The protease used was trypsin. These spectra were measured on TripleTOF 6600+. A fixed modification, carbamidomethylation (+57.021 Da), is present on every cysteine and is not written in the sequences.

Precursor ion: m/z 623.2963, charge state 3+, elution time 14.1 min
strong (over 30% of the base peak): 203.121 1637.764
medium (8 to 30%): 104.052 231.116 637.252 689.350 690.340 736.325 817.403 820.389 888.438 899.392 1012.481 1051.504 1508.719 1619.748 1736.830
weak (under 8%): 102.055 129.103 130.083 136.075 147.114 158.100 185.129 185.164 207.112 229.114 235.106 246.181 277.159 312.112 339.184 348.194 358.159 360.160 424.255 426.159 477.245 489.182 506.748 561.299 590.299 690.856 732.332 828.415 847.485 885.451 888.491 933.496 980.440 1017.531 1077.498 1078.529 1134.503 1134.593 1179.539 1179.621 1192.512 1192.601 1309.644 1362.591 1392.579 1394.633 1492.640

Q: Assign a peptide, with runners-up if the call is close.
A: MVEEAEKYAQQDAEVK - almost certain, 99%

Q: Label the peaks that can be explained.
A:
mz,ion
102.055,immonium E
104.052,immonium M
129.103,y1-H2O+
136.075,immonium Y
147.114,y1+
203.121,a2+
207.112,int YA-CO
231.116,b2+
235.106,int YA
246.181,y2+
358.159,int VEE
360.160,b3+
590.299,y10++
689.350,y6+
690.340,y12++
817.403,y7+
888.438,y8+
980.440,b8+
1051.504,y9+
1179.539,b10+
1508.719,y13+
1619.748,y14-H2O+
1637.764,y14+
1736.830,y15+

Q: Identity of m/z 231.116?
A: mz=231.116; ion=b2+; description=the first 2 residues (MV), charge 1+

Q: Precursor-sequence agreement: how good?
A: Computed m/z 623.2963, giving +0.1 ppm error.

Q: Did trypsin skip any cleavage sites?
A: Missed cleavages: 1; C-terminal to K7.